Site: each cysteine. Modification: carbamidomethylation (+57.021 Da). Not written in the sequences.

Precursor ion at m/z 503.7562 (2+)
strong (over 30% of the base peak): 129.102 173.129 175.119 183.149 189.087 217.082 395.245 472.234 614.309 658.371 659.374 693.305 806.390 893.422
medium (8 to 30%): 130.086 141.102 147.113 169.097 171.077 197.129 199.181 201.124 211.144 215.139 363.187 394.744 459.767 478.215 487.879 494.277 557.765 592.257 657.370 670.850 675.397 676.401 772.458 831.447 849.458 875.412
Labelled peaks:
  893.422 y8
  693.305 y6
  806.390 y7
  173.129 a2
  129.102 y1-H2O
  201.124 b2
  592.257 y5
  147.113 y1
  363.187 y3
  130.086 y1-NH3
  875.412 y8-H2O
  478.215 y4
Candidates:
- LSLTNDTDK - very strong
PTMs: none
Elemental formula: C41H71N11O18
Calculated mass: 1005.4979 Da
Share of listed intensity explained: 36%
Measured neutral mass: 1005.498 Da
Order not fixed by the main ion series: T7-D8

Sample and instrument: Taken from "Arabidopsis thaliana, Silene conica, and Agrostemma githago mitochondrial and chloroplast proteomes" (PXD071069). Experimental condition: organism: Arabidopsis thaliana; strain: Col-0; material: purified chloroplasts from rosette leaves; time: about 9 weeks after sowing; medium: potting mix, short day (10 h light); extract: PreOmics iST lysis, S-trap tryptic digest. The proteins had been digested by trypsin. Spectra were acquired by HCD fragmentation; the instrument was Q Exactive HF.